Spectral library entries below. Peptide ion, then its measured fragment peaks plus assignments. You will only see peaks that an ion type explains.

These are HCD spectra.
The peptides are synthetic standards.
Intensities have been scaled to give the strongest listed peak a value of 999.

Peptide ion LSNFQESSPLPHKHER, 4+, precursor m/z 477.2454
120.081	171	imm. F
173.129	107	a2
175.119	126	y1
183.149	169	int. PL-CO
201.123	135	b2
211.144	100	int. PL
315.166	172	b3
338.526	156	y8+++
353.691	106	y5++
402.217	999	y6++
434.239	159	a4
441.220	161	y3
458.759	101	y7++
462.236	196	b4
507.286	979	y8++
550.803	474	y9++
569.316	185	y4
585.311	95	y10-H2O++
590.292	104	b5
594.317	676	y10++
649.837	180	y11-H2O++
658.840	426	y11++
714.360	91	y12-NH3++
803.426	516	y6
Match probability: 99%